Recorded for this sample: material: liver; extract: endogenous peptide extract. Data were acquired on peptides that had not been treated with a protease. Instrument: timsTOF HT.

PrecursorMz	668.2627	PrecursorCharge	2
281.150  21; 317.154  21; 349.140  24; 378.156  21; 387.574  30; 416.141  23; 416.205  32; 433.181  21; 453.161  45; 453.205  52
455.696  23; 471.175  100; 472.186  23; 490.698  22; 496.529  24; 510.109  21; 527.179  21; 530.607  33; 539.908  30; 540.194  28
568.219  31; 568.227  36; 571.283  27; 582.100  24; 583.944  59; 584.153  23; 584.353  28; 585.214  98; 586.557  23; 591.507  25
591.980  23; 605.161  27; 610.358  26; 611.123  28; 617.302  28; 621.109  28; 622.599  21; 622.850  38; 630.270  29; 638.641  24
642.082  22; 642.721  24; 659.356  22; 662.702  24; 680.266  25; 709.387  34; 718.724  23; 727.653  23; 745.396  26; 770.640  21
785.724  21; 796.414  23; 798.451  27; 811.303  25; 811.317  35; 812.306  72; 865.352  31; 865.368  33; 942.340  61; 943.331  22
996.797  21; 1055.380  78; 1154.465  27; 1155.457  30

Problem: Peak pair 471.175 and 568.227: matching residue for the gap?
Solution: Here the gap is 97.052, a match for proline (P) with its residue mass of 97.053.

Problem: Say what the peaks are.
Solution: 281.150 is y2+; 865.352 is y7+; 471.175 is b4+; 568.227 is b5+; 812.306 is b7+; 1055.380 is b9+; 1154.465 is b10+; 453.161 is b4-H2O+; 585.214 is internal PEDEN

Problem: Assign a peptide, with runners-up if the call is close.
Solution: EDPEPEDENVY
Confidence: confident, 98%
Next best: n/a

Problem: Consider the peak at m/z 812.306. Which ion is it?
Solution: m/z 812.306 is identified as b7+, representing the first 7 residues (EDPEPED), charge 1+.

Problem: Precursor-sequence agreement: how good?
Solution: A theoretical m/z of 668.2648 puts the error at -3.1 ppm.

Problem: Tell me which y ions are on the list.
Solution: y2 and y7.